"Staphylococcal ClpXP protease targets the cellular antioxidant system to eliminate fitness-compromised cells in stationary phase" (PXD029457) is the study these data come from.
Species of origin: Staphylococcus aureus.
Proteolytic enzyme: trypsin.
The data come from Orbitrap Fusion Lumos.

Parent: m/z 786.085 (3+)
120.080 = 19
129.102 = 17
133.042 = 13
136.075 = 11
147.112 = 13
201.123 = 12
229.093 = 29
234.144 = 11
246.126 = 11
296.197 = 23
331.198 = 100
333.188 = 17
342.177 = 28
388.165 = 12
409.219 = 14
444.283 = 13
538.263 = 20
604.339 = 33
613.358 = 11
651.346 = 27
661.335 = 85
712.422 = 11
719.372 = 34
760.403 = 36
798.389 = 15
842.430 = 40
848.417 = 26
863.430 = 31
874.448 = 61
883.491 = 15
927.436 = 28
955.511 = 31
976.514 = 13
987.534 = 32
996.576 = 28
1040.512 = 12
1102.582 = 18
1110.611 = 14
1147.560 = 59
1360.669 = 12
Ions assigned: 147.112 (y1), 234.144 (y2), 331.198 (y3), 444.283 (y4), 661.335 (y6), 760.403 (y7), 874.448 (y8), 987.534 (y9), 1147.560 (y10), 1360.669 (y13), 201.123 (b2), 712.422 (b6), 883.491 (b8), 996.576 (b9), 1110.611 (b11), 129.102 (y1-H2O), 296.197 (b3-H2O), 342.177 (internal K(+42.01)GN), 388.165 (internal C(+57.02)LN), 133.042 (imm C(cam))
Hits: {"VTIVEK(+42.01)GNLGGVC(+57.02)LNVGC(+57.02)IPSK": "85%", "another sequence or form": "15%"}
Modifications: acetylation on K6, carbamidomethylation on C13 and carbamidomethylation on C18
Chemical formula: C101H174N28O32S2
Calculated mass: 2355.2290 Da
Intensity explained: 58%
Bonds covered: 14 of 21